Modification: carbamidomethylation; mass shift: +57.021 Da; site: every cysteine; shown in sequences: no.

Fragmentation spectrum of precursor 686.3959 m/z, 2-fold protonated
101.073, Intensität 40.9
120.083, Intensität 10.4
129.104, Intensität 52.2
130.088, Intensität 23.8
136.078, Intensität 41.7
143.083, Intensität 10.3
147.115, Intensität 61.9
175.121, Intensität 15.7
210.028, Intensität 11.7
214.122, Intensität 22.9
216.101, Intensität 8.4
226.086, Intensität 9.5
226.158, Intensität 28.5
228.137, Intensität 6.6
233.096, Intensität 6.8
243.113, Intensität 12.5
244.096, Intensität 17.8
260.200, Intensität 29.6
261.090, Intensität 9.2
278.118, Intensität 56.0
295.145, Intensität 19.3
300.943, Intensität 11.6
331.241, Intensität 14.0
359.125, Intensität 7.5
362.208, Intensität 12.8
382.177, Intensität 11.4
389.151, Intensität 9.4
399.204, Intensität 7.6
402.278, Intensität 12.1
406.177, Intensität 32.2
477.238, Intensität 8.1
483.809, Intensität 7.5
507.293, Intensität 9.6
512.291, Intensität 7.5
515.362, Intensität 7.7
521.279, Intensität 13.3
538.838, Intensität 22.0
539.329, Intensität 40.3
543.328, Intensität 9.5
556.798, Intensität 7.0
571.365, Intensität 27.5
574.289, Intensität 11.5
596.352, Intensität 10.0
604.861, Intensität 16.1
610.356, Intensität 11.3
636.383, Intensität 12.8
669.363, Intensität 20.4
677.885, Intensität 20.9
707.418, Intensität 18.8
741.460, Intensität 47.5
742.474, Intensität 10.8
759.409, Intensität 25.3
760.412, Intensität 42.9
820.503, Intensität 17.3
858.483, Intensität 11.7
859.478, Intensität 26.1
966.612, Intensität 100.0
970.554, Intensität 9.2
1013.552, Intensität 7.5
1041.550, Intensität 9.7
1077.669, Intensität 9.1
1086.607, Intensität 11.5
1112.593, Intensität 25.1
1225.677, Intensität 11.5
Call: YNQPKPEIAALK
Confidence in the match: high, 99%
Could also be: none found
PTMs: none
Molecular formula: C63H102N16O18
Calculated monoisotopic mass: 1370.7558 Da
Matched intensity: 62%
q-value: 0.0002
From protein: Uncharacterized protein (BTBSAS_80039, A0A1D2LHG5)
Precursor neutral mass: 1370.777 Da
Peak identities:
101.073, Intensität 40.9 Q immonium
120.083, Intensität 10.4 ?
129.104, Intensität 52.2 y1-H2O
130.088, Intensität 23.8 y1-NH3
136.078, Intensität 41.7 Y immonium
143.083, Intensität 10.3 ?
147.115, Intensität 61.9 y1
175.121, Intensität 15.7 ?
210.028, Intensität 11.7 ?
214.122, Intensität 22.9 ?
216.101, Intensität 8.4 ?
226.086, Intensität 9.5 ?
226.158, Intensität 28.5 int. PK
228.137, Intensität 6.6 ?
233.096, Intensität 6.8 ?
243.113, Intensität 12.5 int. NQ
244.096, Intensität 17.8 ?
260.200, Intensität 29.6 y2
261.090, Intensität 9.2 b2-NH3
278.118, Intensität 56.0 b2
295.145, Intensität 19.3 ?
300.943, Intensität 11.6 ?
331.241, Intensität 14.0 y3
359.125, Intensität 7.5 ?
362.208, Intensität 12.8 ?
382.177, Intensität 11.4 ?
389.151, Intensität 9.4 b3-NH3
399.204, Intensität 7.6 ?
402.278, Intensität 12.1 y4
406.177, Intensität 32.2 b3
477.238, Intensität 8.1 ?
483.809, Intensität 7.5 y9++
507.293, Intensität 9.6 ?
512.291, Intensität 7.5 ?
515.362, Intensität 7.7 y5
521.279, Intensität 13.3 b9++
538.838, Intensität 22.0 y10-H2O++
539.329, Intensität 40.3 y10-NH3++
543.328, Intensität 9.5 ?
556.798, Intensität 7.0 b10++
571.365, Intensität 27.5 ?
574.289, Intensität 11.5 ?
596.352, Intensität 10.0 y11-NH3++
604.861, Intensität 16.1 y11++
610.356, Intensität 11.3 ?
636.383, Intensität 12.8 int. PKPEIA
669.363, Intensität 20.4 ?
677.885, Intensität 20.9 prec-NH3++
707.418, Intensität 18.8 ?
741.460, Intensität 47.5 y7
742.474, Intensität 10.8 ?
759.409, Intensität 25.3 ?
760.412, Intensität 42.9 ?
820.503, Intensität 17.3 ?
858.483, Intensität 11.7 ?
859.478, Intensität 26.1 ?
966.612, Intensität 100.0 y9
970.554, Intensität 9.2 ?
1013.552, Intensität 7.5 a9
1041.550, Intensität 9.7 b9
1077.669, Intensität 9.1 ?
1086.607, Intensität 11.5 ?
1112.593, Intensität 25.1 b10
1225.677, Intensität 11.5 b11
Another precursor seems to contribute: AAAANIVPNTTGAAK (2+), giving 143.08 is b2, 214.12 is b3, 399.20 is b5, 512.29 is b6, 759.41 is y8, 858.48 is y9

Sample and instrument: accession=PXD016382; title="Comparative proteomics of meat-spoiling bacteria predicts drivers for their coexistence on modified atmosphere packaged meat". The sample: material: bacterial cells; medium: meat simulation medium; time: exponential growth phase. enzyme=trypsin. MS/MS on Q Exactive HF-X, fragmentation by HCD.